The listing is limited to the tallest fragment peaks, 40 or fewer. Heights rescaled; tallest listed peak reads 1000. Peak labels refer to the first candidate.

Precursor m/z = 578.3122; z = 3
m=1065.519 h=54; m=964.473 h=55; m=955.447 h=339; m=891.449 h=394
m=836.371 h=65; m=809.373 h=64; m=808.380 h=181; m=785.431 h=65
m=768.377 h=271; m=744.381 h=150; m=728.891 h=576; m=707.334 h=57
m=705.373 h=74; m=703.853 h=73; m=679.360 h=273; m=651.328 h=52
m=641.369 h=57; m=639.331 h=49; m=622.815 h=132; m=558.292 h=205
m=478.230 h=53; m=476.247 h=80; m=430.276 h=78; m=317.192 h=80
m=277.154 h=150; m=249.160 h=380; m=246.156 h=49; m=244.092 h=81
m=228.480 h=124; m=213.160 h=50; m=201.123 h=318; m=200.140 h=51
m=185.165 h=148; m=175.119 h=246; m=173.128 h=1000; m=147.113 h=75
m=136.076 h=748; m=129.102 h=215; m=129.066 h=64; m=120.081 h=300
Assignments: 175.119 y(1); 246.156 y(2); 476.247 y(4); 558.292 y(10)^2; 622.815 y(11)^2; 679.360 y(12)^2; 728.891 y(13)^2; 785.431 y(14)^2; 277.154 b(2); 249.160 a(2); 185.165 int IV-28; 213.160 int IV; 136.076 immonium Y
Proposed sequence: YIVIEPTRIGDETAR [very strong]
PTMs: none
Calculated mass: 1731.9155 Da
Intensity explained: 42%
Bond coverage: 8 of 14
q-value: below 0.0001
Species: Homo sapiens
Residues the ladder does not order: P6-D11, E12-T13

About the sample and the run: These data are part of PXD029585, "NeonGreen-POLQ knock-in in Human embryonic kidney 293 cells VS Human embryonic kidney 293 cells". Sample: Homo sapiens. Sample conditions: strain: HEK-293T; material: nuclear extract; extract: mNeonGreen-Trap immunoprecipitation. The sample was digested using trypsin. Mass spectrometer Orbitrap Exploris 480, fragmentation HCD.